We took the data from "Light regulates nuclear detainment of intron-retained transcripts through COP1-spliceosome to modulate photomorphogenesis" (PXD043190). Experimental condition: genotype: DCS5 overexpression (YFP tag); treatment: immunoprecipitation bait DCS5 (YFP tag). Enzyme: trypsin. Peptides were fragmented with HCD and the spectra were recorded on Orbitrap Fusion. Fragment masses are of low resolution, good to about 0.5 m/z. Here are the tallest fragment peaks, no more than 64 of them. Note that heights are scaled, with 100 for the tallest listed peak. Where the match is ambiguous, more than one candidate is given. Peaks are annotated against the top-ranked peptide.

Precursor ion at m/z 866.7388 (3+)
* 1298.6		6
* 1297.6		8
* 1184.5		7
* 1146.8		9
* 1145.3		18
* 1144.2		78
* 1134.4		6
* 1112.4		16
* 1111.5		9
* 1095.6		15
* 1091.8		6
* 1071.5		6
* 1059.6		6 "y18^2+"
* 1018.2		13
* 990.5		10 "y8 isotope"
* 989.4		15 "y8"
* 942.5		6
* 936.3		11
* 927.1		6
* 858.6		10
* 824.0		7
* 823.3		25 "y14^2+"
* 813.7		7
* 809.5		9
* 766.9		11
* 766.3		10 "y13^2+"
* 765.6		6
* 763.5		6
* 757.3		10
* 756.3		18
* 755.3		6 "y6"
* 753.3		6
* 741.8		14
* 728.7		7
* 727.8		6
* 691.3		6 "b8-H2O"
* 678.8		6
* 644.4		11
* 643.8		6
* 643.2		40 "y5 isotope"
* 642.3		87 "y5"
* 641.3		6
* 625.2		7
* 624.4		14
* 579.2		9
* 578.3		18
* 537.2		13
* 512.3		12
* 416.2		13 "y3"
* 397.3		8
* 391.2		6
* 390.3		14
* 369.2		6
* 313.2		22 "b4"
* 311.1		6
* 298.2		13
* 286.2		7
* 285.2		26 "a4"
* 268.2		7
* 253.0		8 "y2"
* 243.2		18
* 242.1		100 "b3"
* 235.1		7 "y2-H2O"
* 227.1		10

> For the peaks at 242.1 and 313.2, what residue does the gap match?
That is a gap of 71.1, so it matches alanine (A) (residue mass 71.0).

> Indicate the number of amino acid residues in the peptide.
Residues: 24.

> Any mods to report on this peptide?
Yes, the peptide is modified: oxidation on M23.

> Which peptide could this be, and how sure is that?
AGLAPAEVDEDGKEINPHIPEYM(+15.99)S (secure, 99%)